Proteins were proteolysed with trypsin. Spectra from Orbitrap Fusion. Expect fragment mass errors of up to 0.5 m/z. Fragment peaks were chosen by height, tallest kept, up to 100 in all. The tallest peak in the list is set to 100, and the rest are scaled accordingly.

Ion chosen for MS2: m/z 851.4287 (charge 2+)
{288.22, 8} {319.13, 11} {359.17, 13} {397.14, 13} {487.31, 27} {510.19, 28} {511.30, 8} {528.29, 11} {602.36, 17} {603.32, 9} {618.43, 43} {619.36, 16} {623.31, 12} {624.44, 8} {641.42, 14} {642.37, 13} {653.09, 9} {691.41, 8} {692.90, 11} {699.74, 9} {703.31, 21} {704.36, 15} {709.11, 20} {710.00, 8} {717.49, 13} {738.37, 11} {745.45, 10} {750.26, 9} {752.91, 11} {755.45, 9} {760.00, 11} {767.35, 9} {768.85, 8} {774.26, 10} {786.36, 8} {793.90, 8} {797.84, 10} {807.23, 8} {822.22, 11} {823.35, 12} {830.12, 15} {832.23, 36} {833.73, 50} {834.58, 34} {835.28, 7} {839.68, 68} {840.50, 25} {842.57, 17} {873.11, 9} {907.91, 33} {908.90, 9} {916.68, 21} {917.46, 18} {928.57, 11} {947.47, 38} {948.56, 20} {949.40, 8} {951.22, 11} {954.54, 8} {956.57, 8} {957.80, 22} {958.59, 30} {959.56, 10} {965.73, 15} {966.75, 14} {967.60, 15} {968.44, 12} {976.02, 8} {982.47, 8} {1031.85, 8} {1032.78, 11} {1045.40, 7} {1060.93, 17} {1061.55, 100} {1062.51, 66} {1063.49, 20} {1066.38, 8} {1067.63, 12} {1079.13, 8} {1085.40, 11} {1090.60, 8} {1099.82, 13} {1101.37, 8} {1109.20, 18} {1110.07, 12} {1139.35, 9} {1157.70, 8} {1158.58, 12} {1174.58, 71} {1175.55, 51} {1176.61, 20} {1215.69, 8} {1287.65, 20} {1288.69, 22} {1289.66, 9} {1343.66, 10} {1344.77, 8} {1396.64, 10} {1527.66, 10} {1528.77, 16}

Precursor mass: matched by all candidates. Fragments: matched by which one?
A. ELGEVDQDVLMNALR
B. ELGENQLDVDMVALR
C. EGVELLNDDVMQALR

Candidate C: EGVELLNDDVMQALR.

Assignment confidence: secure
Fragment ions: 1061.55 -> y9+, 1174.58 -> y10+, 1062.51 -> y9+ isotope, 1175.55 -> y10+ isotope, 618.43 -> y5+, 947.47 -> y8+, 510.19 -> b5-H2O+, 487.31 -> y4+, 1287.65 -> y11+, 948.56 -> y8+ isotope, 709.11 -> y12++, 842.57 -> prec-H2O++, 619.36 -> y5+ isotope, 641.42 -> b6+, 359.17 -> y3+, 717.49 -> y6+, 397.14 -> b4-H2O+, 623.31 -> b6-H2O+, 738.37 -> b7-NH3+, 528.29 -> b5+, 1527.66 -> b14+, 1343.66 -> b12+, 1396.64 -> b13-H2O+, 755.45 -> b7+, 511.30 -> b5-H2O+ isotope, 1215.69 -> b11+, 288.22 -> y2+, 1344.77 -> b12+ isotope